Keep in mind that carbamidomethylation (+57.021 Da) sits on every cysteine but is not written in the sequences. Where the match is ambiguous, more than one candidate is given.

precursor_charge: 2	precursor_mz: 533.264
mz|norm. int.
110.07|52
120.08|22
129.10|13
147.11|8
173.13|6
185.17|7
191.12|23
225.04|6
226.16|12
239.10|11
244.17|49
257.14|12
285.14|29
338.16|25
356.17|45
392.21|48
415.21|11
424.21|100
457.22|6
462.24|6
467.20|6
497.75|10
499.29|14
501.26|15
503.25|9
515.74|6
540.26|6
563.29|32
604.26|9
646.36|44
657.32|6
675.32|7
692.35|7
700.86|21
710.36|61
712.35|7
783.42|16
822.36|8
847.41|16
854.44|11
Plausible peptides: {"AFHFTAM[Oxidation]PK": 0.99}
Elemental formula: C50H72N12O12S
From protein: snRNA-activating protein complex subunit 1 (SNAPC1, Q16533)
Species: Homo sapiens
Precursor neutral mass: 1064.513 Da
Fragment annotation:
m/z 110.07: imm H
m/z 120.08: imm F
m/z 129.10: y(1)-H2O
m/z 147.11: y(1)
m/z 191.12: a(2)
m/z 226.16: y(2)-H2O
m/z 244.17: y(2)
m/z 257.14: int(FH-CO)
m/z 285.14: int(FH)
m/z 356.17: b(3)
m/z 392.21: y(7)-CH4SO^2
m/z 415.21: y(7)-H2O^2
m/z 424.21: y(7)^2
m/z 457.22: int(HFTA)
m/z 462.24: y(4)
m/z 467.20: int(FTAM[Oxidation])
m/z 497.75: y(8)^2
m/z 499.29: y(5)-CH4SO
m/z 501.26: precursor-CH4SO^2
m/z 503.25: b(4)
m/z 563.29: y(5)
m/z 646.36: y(6)-CH4SO
m/z 657.32: b(6)-H2O
m/z 675.32: b(6)
m/z 692.35: y(6)-H2O
m/z 710.36: y(6)
m/z 783.42: y(7)-CH4SO
m/z 822.36: b(7)
m/z 847.41: y(7)

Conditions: The analysed material came from Homo sapiens. The proteins underwent trypsin digestion. The spectra were recorded with HCD fragmentation.